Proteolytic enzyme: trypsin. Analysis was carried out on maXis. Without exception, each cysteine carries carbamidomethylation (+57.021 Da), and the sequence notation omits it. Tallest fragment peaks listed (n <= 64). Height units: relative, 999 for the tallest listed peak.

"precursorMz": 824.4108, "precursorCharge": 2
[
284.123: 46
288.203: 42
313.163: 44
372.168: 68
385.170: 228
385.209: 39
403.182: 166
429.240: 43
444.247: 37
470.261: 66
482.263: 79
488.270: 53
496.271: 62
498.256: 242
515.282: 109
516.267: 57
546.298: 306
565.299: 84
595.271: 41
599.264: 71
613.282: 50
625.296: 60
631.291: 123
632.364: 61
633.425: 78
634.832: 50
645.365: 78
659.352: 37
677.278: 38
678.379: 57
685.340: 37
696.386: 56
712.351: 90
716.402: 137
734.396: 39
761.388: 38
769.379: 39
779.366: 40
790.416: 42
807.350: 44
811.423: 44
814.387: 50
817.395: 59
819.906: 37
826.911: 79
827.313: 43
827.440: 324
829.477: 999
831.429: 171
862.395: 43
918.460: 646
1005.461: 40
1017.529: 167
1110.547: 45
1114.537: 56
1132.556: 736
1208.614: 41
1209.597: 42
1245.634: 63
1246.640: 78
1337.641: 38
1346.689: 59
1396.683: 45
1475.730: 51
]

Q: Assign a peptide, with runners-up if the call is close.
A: ATETIDVSDAVGSNIR
Conf.: 0.99

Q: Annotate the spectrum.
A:
288.203 → y2
546.298 → y5
645.365 → y6
716.402 → y7
831.429 → y8
918.460 → y9
1017.529 → y10
1132.556 → y11
1245.634 → y12
1346.689 → y13
1475.730 → y14
403.182 → b4
516.267 → b5
631.291 → b6
817.395 → b8
1114.537 → y11-H2O
284.123 → b3-H2O
385.170 → b4-H2O
498.256 → b5-H2O
613.282 → b6-H2O
712.351 → b7-H2O
488.270 → a5
1246.640 → y12 13C

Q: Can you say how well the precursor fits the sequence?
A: Expected m/z 824.4128; deviation -2.5 ppm.

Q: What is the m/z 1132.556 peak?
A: The signal at m/z 1132.556 corresponds to y11, namely the last 11 residues (DVSDAVGSNIR), charge 1+.